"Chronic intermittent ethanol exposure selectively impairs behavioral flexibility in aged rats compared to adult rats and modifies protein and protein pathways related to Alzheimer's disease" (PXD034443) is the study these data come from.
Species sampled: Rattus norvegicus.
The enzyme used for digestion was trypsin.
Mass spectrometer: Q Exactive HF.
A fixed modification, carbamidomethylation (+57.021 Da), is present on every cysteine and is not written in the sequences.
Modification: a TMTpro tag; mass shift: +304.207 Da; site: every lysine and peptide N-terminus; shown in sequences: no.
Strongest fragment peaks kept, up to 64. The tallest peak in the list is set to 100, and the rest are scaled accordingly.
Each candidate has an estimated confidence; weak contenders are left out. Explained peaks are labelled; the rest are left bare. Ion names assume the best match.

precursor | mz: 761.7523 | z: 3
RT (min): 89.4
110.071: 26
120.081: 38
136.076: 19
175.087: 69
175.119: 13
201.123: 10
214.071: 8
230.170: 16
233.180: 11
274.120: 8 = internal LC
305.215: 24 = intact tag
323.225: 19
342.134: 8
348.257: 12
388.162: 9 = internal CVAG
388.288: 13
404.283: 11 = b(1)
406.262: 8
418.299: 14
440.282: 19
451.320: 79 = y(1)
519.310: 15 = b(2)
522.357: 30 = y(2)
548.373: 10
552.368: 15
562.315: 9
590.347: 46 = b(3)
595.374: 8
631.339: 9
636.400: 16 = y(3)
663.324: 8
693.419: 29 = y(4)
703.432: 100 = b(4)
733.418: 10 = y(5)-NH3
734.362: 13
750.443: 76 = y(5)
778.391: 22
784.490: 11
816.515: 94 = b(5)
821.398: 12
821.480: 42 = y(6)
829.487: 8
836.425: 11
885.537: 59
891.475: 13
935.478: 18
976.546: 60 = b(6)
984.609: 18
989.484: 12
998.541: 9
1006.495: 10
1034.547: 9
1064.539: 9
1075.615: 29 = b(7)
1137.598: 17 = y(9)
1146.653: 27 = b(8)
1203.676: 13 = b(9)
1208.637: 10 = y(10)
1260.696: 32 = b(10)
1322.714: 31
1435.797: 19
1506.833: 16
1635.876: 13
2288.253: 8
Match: VDAILCVAGGW(ox)AGGNAK - good
Modified residues: oxidation on W11
Molecular formula: C88[13C]14H165N23[15N]4O29S
Monoisotopic mass: 2282.2338 Da
Intensity explained: 53%
Bond coverage: 16 of 16
Species: Rattus norvegicus
Neutral mass: 2282.235 Da
Order taken from the database: none